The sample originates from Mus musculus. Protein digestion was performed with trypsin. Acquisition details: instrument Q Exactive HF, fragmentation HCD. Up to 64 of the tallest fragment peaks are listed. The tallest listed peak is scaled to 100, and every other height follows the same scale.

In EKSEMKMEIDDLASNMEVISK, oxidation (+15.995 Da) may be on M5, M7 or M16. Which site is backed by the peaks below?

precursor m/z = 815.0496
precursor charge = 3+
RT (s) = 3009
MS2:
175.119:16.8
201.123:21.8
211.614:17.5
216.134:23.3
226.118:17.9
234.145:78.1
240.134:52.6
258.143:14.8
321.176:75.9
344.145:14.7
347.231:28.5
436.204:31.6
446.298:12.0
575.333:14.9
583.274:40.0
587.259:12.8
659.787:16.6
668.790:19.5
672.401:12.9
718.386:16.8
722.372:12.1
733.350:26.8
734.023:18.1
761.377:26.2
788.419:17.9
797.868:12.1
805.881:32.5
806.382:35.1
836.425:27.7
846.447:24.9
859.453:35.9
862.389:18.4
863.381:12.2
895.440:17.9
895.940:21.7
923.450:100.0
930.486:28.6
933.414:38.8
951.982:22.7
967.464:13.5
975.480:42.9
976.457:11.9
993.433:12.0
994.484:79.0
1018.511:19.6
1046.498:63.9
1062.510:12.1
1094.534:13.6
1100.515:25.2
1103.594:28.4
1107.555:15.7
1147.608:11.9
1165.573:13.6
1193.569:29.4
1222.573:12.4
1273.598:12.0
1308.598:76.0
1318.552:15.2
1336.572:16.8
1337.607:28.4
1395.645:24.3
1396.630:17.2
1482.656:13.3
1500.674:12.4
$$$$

The signal assigned to y8 at 923.450, y9 at 994.484 and y12 at 1337.607 is compatible with M16 and not with M7. It is M16, and not M5, that fits y8 at 923.450, y9 at 994.484 and y12 at 1337.607. It is on M16, making the peptide EKSEMKMEIDDLASNM[Oxidation]EVISK.

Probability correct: 99%
Matched peaks:
216.134  y2-H2O
234.145  y2
240.134  b2-H2O
258.143  b2
344.145  int IDD
347.231  y3
446.298  y4
575.333  y5
587.259  b5-H2O
659.787  b11-H2O(2+)
668.790  b11(2+)
722.372  y6
733.350  b6
836.425  y7
859.453  y8-CH4SO
923.450  y8
930.486  y9-CH4SO
976.457  y17-H2O(2+)
993.433  b8
994.484  y9
1107.555  y10
1318.552  b11-H2O
1336.572  b11
1337.607  y12